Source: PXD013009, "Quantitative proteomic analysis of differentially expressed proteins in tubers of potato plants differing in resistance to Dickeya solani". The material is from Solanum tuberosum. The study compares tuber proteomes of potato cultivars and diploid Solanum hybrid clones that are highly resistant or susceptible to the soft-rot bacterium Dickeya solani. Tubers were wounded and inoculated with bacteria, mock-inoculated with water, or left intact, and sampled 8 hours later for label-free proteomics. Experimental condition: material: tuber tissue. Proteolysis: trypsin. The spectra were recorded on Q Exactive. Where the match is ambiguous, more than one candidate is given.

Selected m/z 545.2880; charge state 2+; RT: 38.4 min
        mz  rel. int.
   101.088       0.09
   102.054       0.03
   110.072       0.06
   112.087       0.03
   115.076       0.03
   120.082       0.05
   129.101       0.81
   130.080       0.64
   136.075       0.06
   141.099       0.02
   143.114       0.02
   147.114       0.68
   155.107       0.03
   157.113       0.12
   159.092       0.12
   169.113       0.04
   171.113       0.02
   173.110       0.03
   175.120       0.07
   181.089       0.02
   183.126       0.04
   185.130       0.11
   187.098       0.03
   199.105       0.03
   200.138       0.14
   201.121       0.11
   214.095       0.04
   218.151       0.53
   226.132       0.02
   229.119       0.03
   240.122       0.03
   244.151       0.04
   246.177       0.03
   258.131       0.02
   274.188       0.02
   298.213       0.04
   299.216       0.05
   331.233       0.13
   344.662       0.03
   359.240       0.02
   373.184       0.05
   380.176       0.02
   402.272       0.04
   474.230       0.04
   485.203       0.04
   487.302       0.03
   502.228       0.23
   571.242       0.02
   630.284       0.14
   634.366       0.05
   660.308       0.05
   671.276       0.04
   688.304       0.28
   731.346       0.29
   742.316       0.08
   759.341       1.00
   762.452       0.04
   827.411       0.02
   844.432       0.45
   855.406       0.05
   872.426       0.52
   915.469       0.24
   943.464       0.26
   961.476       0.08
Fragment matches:
147.114,y1
218.151,y2
331.233,y3
402.272,y4
373.184,b3
502.228,b4
688.304,b5
344.662,b5^2
759.341,b6
380.176,b6^2
872.426,b7
943.464,b8
129.101,y1-18
200.138,y2-18
201.121,y2-17
915.469,y8-18
226.132,b2-18
485.203,b4-17
671.276,b5-17
742.316,b6-17
855.406,b7-17
474.230,a4
660.308,a5
731.346,a6
844.432,a7
185.130,internal AL
102.054,E immonium
112.087,R-17 immonium
159.092,W immonium
Top candidate: RSEEWALAK (confidence 99%)
Molecular formula: C48H76N14O15; Calculated monoisotopic mass: 1088.5615 Da; Backbone bonds with an ion: 6 of 8; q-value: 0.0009; Measured neutral mass: 1088.561 Da; Order taken from the database: R1-E3